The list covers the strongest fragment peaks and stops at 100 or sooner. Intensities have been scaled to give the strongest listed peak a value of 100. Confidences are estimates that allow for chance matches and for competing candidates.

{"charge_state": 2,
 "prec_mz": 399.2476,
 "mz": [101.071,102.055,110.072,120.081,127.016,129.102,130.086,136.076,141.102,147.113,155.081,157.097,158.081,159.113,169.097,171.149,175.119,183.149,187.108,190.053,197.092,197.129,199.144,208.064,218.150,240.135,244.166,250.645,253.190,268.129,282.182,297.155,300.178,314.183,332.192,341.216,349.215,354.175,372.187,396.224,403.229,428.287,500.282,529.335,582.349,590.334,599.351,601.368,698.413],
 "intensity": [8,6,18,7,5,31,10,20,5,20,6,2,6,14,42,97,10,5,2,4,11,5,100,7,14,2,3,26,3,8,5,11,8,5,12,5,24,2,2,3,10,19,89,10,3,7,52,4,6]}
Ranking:
1) VVVIDPR (moderate)
Assigned peaks: b2+ at 199.144 | a2+ at 171.149 | y4+ at 500.282 | y5+ at 599.351 | y4++ at 250.645 | y1+ at 175.119 | y5++ at 300.178 | y6+ at 698.413

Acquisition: The digestion used trypsin. Tandem mass spectra were obtained on Q Exactive.